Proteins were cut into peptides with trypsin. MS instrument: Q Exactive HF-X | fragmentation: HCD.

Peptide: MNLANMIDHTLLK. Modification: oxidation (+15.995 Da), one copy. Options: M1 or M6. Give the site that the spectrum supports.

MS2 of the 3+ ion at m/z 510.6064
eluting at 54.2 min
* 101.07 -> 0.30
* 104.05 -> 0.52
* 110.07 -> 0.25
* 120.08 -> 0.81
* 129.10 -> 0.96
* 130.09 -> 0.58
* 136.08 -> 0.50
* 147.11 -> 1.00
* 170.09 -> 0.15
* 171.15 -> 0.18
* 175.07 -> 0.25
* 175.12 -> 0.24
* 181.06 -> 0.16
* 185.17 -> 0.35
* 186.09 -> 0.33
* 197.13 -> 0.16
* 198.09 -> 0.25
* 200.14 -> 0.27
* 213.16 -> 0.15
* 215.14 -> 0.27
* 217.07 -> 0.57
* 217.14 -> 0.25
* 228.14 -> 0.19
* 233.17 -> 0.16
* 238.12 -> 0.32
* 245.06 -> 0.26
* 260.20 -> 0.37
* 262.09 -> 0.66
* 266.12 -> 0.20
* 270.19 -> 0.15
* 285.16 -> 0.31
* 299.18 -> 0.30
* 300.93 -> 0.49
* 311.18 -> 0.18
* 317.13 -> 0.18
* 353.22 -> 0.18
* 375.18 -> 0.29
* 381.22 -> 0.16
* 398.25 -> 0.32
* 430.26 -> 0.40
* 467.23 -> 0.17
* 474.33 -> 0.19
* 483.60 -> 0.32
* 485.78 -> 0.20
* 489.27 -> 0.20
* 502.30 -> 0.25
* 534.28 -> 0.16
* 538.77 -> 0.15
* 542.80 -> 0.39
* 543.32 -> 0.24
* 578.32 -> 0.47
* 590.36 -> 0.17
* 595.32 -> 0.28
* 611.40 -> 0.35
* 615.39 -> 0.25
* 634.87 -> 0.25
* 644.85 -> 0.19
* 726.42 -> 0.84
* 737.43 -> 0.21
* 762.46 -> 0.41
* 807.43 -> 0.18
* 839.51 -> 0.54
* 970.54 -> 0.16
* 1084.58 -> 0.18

Looking at b2 at 262.09, y9^2 at 542.80 and y10^2 at 578.32, the match is with M1, not with M6. M1 is the site: M[Oxidation]NLANMIDHTLLK.

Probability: 99%
Matched peaks: 104.05 [imm. M], 110.07 [imm. H], 129.10 [y1-H2O], 130.09 [y1-NH3], 147.11 [y1], 198.09 [b2-CH4SO], 245.06 [b2-NH3], 260.20 [y2], 262.09 [b2], 299.18 [NLA internal], 311.18 [b3-CH4SO], 317.13 [ANM internal], 375.18 [b3], 467.23 [IDHT internal], 474.33 [y4], 485.78 [y8^2], 489.27 [parent-CH4SO^3], 534.28 [y9-NH3^2], 542.80 [y9^2], 578.32 [y10^2], 611.40 [y5], 634.87 [y11^2], 726.42 [y6], 839.51 [y7]